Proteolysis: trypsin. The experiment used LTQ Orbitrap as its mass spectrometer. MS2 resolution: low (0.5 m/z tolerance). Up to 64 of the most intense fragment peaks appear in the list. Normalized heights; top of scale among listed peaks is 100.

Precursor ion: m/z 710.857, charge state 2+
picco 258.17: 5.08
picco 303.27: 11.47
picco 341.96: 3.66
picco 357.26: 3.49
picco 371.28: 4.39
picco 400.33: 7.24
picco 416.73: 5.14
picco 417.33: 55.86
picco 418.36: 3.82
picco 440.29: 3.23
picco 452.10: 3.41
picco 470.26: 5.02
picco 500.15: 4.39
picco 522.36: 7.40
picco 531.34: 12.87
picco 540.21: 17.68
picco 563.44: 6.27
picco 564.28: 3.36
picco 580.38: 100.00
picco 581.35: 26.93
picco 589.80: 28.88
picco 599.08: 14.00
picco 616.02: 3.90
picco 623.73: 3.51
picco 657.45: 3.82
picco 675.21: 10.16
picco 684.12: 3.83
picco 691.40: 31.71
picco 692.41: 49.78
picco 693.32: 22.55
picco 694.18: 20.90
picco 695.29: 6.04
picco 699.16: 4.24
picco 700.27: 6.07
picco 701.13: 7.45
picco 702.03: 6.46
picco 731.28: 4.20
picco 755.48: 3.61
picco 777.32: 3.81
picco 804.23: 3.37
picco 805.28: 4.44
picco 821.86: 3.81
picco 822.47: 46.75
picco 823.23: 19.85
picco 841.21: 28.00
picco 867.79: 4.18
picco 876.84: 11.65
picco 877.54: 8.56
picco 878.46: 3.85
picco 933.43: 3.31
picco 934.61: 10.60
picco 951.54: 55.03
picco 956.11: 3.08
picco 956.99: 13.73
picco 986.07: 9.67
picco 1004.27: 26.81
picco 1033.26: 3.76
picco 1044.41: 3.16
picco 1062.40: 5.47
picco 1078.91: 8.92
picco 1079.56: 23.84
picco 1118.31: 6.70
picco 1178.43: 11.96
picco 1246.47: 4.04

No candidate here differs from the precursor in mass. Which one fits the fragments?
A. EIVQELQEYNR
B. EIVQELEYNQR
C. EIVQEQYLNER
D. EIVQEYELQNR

B
b and y ions with a match: 12 for A, 16 for B, 13 for C and 12 for D.

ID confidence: secure
Annotated peaks:
303.27 y2
400.33 y3-NH3
417.33 y3
418.36 y3 iso1
470.26 b4
531.34 y8-H2O 2+
540.21 y8 2+
563.44 y4-NH3
580.38 y4
589.80 y9 2+
692.41 y5-NH3
693.32 y5-NH3 iso1
822.47 y6
933.43 y7-H2O
934.61 y7-NH3
951.54 y7
1079.56 y8
1178.43 y9
1246.47 b10